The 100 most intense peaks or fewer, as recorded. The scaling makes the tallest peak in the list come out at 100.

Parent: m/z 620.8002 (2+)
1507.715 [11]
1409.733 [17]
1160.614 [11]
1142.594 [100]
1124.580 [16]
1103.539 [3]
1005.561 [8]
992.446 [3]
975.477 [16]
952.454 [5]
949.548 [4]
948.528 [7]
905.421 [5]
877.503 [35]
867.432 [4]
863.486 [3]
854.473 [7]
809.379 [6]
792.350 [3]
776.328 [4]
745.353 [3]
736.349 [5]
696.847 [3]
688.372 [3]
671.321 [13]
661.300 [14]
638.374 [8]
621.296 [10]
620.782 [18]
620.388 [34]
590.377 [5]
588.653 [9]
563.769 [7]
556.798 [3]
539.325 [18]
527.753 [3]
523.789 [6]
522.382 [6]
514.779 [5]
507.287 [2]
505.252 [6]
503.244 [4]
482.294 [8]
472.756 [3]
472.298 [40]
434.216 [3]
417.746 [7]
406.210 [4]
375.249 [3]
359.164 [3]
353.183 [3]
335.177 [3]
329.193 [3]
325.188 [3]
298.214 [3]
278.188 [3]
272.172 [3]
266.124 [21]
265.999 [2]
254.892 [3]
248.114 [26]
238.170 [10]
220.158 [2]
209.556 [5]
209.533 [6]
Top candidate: HGAPAAPS[Phospho]PPPR[Label:13C(6)], probability 99%
Modifications: phosphorylation on S8 and a heavy SILAC label on R12 | Calculated mass: 1239.5857 Da | Bonds covered: 7 of 11 | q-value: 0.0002 | Source protein: TBC1 domain family member 10B (TBC1D10B, Q4KMP7) | Protein positions: 15-26 | Protein's organism: Homo sapiens | Measured neutral mass: 1239.586 Da
Peak annotations:
| m/z | ion |
|---|---|
| 278.19 | y2 |
| 375.25 | y3 |
| 472.30 | y4 |
| 736.35 | y6 |
| 975.48 | y9 |
| 1103.54 | y11 |
| 266.12 | b3 |
| 434.22 | b5 |
| 505.25 | b6 |
| 638.37 | y6-H3PO4 |
| 877.50 | y9-H3PO4 |
| 948.53 | y10-H3PO4 |
| 1005.56 | y11-H3PO4 |
| 248.11 | b3-H2O |
| 671.32 | b8-H3PO4 |

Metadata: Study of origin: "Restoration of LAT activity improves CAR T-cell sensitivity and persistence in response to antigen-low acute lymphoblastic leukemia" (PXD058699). Taxon: Homo sapiens. Digest: trypsin. Mass spectrometer used: Q Exactive HF-X. The software merged each recognised isotope cluster into one peak at charge 1.